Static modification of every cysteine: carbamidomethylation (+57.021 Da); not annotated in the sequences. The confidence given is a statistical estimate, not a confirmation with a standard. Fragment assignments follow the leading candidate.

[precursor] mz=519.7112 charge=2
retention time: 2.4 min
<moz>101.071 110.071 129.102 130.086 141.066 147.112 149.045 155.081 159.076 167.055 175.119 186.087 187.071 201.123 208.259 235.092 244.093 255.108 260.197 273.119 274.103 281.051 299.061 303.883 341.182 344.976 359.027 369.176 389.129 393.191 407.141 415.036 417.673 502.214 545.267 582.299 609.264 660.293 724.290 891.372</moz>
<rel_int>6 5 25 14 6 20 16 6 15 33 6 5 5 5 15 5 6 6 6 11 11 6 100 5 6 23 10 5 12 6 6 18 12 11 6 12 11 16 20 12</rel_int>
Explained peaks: 101.07 [imm Q] | 159.08 [a2] | 175.12 [y1] | 187.07 [b2] | 393.19 [y3] | 417.67 [y7-H2O^2+] | 545.27 [y5-CH4SO] | 609.26 [y5] | 660.29 [y6-CH4SO] | 724.29 [y6]
Shortlist:
#1 ADQDSEAM[+15.9949]R (prob. 0.90)
PTMs: oxidation on M8
Formula: C38H63N13O19S
Precursor mass error: -0.5 ppm
Intensity explained: 20%
Cleavages seen: 5 of 8
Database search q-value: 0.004

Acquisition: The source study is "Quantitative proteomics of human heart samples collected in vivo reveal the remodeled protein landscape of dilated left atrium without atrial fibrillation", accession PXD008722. The sample was prepared from Homo sapiens. The sample: material: right atrium biopsy; clinical group: mitral valve regurgitation; fraction: 4. Peptides were produced with trypsin as the protease. Acquired on Q Exactive with HCD.